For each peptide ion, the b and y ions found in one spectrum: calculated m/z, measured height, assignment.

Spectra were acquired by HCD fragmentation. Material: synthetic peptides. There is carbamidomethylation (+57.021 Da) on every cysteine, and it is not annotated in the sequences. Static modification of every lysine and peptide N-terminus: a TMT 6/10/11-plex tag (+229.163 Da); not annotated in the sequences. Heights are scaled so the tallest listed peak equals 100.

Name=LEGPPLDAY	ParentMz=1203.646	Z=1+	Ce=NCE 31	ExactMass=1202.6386
(343.254) 25.0 <b1>
(472.297) 60.0 <b2>
(529.318) 45.0 <b3>
(578.282) 6.0 <y5>
(626.371) 22.0 <b4>
(675.335) 50.0 <y6>
(723.424) 3.0 <b5>
(732.356) 5.0 <y7>
(836.508) 18.0 <b6>
(861.399) 2.0 <y8>
(951.535) 100.0 <b7>
(1022.572) 18.0 <b8>
//

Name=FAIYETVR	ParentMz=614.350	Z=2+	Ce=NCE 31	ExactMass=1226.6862
(175.119) 85.0 <y1>
(274.187) 3.0 <y2>
(375.235) 62.0 <y3>
(377.239) 38.0 <b1>
(448.276) 34.0 <b2>
(504.278) 5.0 <y4>
(561.360) 59.0 <b3>
(667.341) 26.0 <y5>
(724.423) 36.0 <b4>
(780.425) 27.0 <y6>
(851.462) 67.0 <y7>
(853.466) 100.0 <b5>
(954.513) 59.0 <b6>
(1053.582) 23.0 <b7>
//

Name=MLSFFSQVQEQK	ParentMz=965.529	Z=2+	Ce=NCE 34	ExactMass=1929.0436
(361.211) 100.0 <b1>
(376.276) 59.0 <y1>
(474.295) 69.0 <b2>
(504.334) 58.0 <y2>
(561.327) 61.0 <b3>
(633.377) 35.0 <y3>
(708.395) 42.0 <b4>
(761.435) 46.0 <y4>
(855.464) 34.0 <b5>
(860.504) 28.0 <y5>
(942.496) 23.0 <b6>
(988.562) 14.0 <y6>
(1070.554) 24.0 <b7>
(1075.594) 30.0 <y7>
(1169.623) 19.0 <b8>
(1222.663) 20.0 <y8>
(1297.681) 9.0 <b9>
(1369.731) 9.0 <y9>
(1426.724) 6.0 <b10>
(1456.763) 12.0 <y10>
(1569.847) 5.0 <y11>
//

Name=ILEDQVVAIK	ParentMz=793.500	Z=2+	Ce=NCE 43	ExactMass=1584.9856
(343.254) 87.0 <b1>
(376.276) 100.0 <y1>
(456.338) 29.0 <b2>
(489.360) 33.0 <y2>
(560.397) 35.0 <y3>
(585.381) 20.0 <b3>
(659.465) 23.0 <y4>
(700.408) 67.0 <b4>
(758.534) 6.0 <y5>
(828.466) 52.0 <b5>
(886.592) 7.0 <y6>
(927.535) 29.0 <b6>
(1001.619) 3.0 <y7>
(1026.603) 15.0 <b7>
(1097.640) 6.0 <b8>
//

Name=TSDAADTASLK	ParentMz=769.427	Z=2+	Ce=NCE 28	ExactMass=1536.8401
(331.218) 19.0 <b1>
(376.276) 46.0 <y1>
(418.250) 7.0 <b2>
(489.360) 18.0 <y2>
(533.277) 100.0 <b3>
(576.392) 17.0 <y3>
(604.314) 14.0 <b4>
(647.429) 12.0 <y4>
(675.351) 16.0 <b5>
(748.477) 89.0 <y5>
(790.378) 78.0 <b6>
(863.504) 17.0 <y6>
(891.426) 11.0 <b7>
(934.541) 15.0 <y7>
(962.463) 11.0 <b8>
(1005.578) 53.0 <y8>
(1049.495) 8.0 <b9>
(1162.579) 13.0 <b10>
(1207.637) 14.0 <y10>
//

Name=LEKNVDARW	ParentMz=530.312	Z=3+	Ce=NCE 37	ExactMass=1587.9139
(205.097) 2.0 <y1>
(343.254) 3.0 <b1>
(361.198) 1.0 <y2>
(415.281) 3.0 <b3++>
(432.235) 52.0 <y3>
(472.297) 15.0 <b2>
(521.837) 5.0 <b5++>
(547.262) 1.0 <y4>
(559.319) 2.0 <y7++>
(579.350) 100.0 <b6++>
(614.869) 8.0 <b7++>
(760.374) 1.0 <y6>
//

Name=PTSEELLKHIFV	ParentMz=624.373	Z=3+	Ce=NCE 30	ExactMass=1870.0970
(265.155) 5.9 <y2>
(378.239) 2.9 <y3>
(493.323) 2.9 <y6++>
(515.303) 11.8 <b3>
(549.865) 4.4 <y7++>
(614.387) 2.9 <y8++>
(644.345) 5.9 <b4>
(678.911) 100.0 <b8++>
(747.440) 45.6 <b9++>
(773.388) 17.6 <b5>
(803.982) 5.9 <b10++>
(872.556) 5.9 <y5>
(886.472) 8.8 <b6>
(985.640) 2.9 <y6>
//